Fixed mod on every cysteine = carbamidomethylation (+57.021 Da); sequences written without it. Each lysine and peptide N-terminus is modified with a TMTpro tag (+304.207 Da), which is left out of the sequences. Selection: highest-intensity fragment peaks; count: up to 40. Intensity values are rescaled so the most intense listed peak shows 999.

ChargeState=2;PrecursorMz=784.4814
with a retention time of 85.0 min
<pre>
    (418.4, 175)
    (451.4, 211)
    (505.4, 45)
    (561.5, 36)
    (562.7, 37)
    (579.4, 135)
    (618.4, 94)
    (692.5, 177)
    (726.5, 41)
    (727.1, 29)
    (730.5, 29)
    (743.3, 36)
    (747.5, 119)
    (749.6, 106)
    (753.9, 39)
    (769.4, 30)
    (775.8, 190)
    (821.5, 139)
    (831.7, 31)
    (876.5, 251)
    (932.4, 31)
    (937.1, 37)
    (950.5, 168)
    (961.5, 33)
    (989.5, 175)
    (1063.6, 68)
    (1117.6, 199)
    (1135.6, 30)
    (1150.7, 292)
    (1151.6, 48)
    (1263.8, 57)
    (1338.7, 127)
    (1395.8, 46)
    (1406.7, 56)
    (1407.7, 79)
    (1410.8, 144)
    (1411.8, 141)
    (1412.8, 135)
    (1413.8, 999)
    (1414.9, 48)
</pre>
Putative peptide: LSLEEIQK [near certain]
Mods: only the fixed ones
Chemical formula: C58[13C]14H124N12[15N]4O21
Error: +0.3 ppm
Explained intensity: 52%
Neutral mass: 1566.948 Da
Cleavage: one end was not made by the enzyme
Peaks accounted for: {"y1": 451.4, "y2": 579.4, "y3": 692.5, "y4": 821.5, "y5": 950.5, "y6": 1063.6, "y7": 1150.7, "b1": 418.4, "b2": 505.4, "b3": 618.4, "b4": 747.5, "b5": 876.5, "b6": 989.5, "b7": 1117.6, "y5-H2O": 932.4, "a6": 961.5, "precursor-H2O++": 775.8, "y7 isotope": 1151.6}

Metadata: The sample comes from Mus musculus. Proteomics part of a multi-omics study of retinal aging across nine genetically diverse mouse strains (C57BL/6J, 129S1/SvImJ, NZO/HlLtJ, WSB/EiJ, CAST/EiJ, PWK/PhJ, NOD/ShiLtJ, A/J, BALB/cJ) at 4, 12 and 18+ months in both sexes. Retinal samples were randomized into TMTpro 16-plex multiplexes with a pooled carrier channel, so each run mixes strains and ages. The sample: material: retina; mixed conditions: nine mouse strains at 4, 12 and 18 months, both sexes, plus pooled carrier channel. The digestion used trypsin. MS2 spectra: CID, acquired on Orbitrap Eclipse. Fragment masses are of low resolution, good to about 0.5 m/z.